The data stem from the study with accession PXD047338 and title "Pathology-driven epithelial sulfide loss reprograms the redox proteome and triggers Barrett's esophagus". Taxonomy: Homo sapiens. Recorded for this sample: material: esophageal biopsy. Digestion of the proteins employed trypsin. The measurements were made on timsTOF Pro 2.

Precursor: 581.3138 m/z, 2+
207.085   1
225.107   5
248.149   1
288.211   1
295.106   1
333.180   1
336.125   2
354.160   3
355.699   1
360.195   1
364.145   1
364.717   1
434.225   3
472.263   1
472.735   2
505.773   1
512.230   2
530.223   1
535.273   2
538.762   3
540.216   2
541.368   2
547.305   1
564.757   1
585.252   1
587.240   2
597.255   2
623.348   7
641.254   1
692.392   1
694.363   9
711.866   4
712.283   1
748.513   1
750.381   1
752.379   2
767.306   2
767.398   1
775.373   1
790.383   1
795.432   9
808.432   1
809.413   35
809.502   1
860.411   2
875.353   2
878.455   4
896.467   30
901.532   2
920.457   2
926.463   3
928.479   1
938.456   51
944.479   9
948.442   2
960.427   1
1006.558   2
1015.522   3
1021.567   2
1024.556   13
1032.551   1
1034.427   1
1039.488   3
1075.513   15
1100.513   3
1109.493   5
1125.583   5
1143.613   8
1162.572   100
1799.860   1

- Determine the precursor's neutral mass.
  With 1.00728 as the proton mass, (m/z − 1.00728) × 2 = 1160.613 Da.

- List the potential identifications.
  HKTTIFTDAK
Reliability: 99%

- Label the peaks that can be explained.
  * 248.149 = b_2-H2O
* 333.180 = y_3
* 355.699 = b_6-H2O^2+
* 434.225 = y_4
* 795.432 = y_7
* 878.455 = y_8-H2O
* 896.467 = y_8
* 926.463 = b_8-H2O
* 944.479 = b_8
* 1006.558 = y_9-H2O
* 1015.522 = b_9
* 1024.556 = y_9
Likely co-fragmented peptide: SHEGETAYIR, charge 2, m/z 581.78; its peaks: y_5 623.348, b_6 641.254, y_7 809.413, b_8 875.353, y_8 938.456, y_9 1075.513